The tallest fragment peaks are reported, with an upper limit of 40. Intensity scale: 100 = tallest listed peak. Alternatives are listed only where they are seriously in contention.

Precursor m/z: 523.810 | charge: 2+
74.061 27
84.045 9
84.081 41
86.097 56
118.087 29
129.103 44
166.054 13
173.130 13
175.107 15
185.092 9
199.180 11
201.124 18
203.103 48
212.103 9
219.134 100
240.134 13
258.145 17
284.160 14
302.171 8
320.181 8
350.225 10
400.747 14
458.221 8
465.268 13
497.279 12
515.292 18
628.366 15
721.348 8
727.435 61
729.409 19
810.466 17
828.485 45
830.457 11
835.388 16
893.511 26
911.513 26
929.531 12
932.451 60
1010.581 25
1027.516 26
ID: KEKELVTTV [99%]
PTMs: none
Calculated mass: 1045.6019 Da
Explained intensity: 62%
Backbone bonds with an ion: 5 of 8
Protein's organism: Homo sapiens
Neutral mass: 1045.605 Da
Stretches of unproven order: K1-E2, K3-L5
Fragment ions:
74.061 27 immonium T
84.045 9 immonium E-H2O
84.081 41 immonium K-NH3
86.097 56 immonium L/I
118.087 29 y1
129.103 44 n/a
166.054 13 n/a
173.130 13 n/a
175.107 15 internal TT-CO
185.092 9 internal TT-H2O
199.180 11 n/a
201.124 18 y2-H2O
203.103 48 internal TT
212.103 9 n/a
219.134 100 y2
240.134 13 b2-H2O
258.145 17 b2
284.160 14 n/a
302.171 8 y3-H2O
320.181 8 y3
350.225 10 n/a
400.747 14 n/a
458.221 8 n/a
465.268 13 b8^2
497.279 12 n/a
515.292 18 n/a
628.366 15 b5
721.348 8 n/a
727.435 61 b6
729.409 19 n/a
810.466 17 b7-H2O
828.485 45 b7
830.457 11 n/a
835.388 16 n/a
893.511 26 n/a
911.513 26 b8-H2O
929.531 12 b8
932.451 60 n/a
1010.581 25 n/a
1027.516 26 n/a

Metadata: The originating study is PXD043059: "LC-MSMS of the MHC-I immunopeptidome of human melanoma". Organism(s): Homo sapiens. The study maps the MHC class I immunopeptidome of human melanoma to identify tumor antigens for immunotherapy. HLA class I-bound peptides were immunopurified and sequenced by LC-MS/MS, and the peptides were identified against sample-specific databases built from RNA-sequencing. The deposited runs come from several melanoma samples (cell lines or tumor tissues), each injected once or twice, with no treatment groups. The sample: extract: MHC class I immunoprecipitated peptides. Enzyme: none (no digestion step). MS used: orbitrap.